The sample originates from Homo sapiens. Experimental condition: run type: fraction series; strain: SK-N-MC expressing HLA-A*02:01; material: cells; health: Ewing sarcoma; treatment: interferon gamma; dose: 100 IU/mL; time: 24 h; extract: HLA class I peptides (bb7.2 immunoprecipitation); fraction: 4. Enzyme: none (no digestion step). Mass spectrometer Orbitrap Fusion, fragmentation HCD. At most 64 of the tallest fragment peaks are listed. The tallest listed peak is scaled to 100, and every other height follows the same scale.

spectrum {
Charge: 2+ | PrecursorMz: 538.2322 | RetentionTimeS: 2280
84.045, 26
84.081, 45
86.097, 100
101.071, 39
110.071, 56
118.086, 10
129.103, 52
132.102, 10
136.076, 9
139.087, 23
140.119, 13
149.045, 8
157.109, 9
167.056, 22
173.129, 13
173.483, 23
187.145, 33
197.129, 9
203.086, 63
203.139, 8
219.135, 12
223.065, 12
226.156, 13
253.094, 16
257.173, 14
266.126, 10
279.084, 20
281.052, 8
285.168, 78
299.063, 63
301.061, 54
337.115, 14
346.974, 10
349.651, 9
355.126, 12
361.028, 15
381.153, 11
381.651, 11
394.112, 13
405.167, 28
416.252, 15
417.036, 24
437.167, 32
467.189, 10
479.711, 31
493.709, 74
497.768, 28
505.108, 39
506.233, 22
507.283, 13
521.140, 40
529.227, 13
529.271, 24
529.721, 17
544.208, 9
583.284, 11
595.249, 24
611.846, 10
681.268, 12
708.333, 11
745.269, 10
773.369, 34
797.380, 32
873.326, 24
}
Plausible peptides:
* M[+15.9949]MDVDHQIA, likely
* MM[+15.9949]DVDHQIA, unlikely
These differ only in where the modification sits.
Organism: Homo sapiens
Identified fragments (top candidate): imm Q-NH3 (84.045); imm L/I (86.097); imm Q (101.071); imm H (110.071); y_2 (203.139); b_2 (279.084); DHQ internal (381.153); b_3 (394.112); b_7++ (437.167); DVDH internal (467.189); b_8++ (493.709); prec-CH4SO++ (506.233); prec-H2O++ (529.227); prec-NH3++ (529.721); b_5-CH4SO (544.208); y_5 (583.284); b_6-CH4SO (681.268); b_6 (745.269); y_7 (797.380); b_7 (873.326)